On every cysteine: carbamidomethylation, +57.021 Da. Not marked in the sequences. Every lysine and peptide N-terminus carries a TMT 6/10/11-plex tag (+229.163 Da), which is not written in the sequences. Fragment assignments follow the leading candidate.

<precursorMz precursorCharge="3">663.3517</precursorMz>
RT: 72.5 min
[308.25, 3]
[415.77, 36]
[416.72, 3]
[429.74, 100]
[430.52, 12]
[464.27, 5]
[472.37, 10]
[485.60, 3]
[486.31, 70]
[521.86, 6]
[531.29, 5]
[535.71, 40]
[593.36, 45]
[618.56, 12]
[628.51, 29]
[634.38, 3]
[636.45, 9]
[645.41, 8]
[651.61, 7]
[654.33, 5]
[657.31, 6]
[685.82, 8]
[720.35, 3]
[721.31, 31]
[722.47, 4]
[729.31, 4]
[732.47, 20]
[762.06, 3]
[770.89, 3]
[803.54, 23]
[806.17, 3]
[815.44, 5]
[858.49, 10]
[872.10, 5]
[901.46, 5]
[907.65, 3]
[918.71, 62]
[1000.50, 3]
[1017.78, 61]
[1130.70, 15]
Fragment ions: 531.29: y_5, 618.56: y_6 +S, 732.47: y_7 +N, 803.54: y_8 +A, 918.71: y_9 +D, 1017.78: y_10 +V, 1130.70: y_11 +L, 634.38: y_12^2 +H, 485.60: y_14^3 +EG, 464.27: b_2 +AY, 721.31: b_5 +AEG, 858.49: b_6 +H, 429.74: b_6^2, 486.31: b_7^2 +L, 535.71: b_8^2 +V, 593.36: b_9^2 +D, 685.82: b_11^2 +AN, 815.44: b_14^2 +STA, 872.10: b_15^2 +I, 907.65: b_16^2 +A, 636.45: a_4, 722.47: b_5 M+1
Candidates, best first:
  AYAEGHLVDANSTAIAR (confidence 0.99)
PTMs: only the fixed ones
Formula: C83[13C]4H139N24[15N]O28
Error: +0.3 ppm
Backbone bonds with an ion: 13 of 16
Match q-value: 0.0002
Source protein: Serine/threonine-protein kinase EDR1 (PAPYR_1364, A0ABQ8UST4)
Location: 84-100
Residues the ladder does not order: A1-Y2, E4-G5, T13-A14

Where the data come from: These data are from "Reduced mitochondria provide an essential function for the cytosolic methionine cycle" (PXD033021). Organism: Paratrimastix pyriformis. Sample conditions: material: cells; tmt channels: differential centrifugation subcellular fractions (LOPIT). Peptides were generated by digestion with trypsin. Run on Orbitrap Fusion, fragmented with CID. Low-resolution MS/MS; allow 0.5 m/z on fragment masses.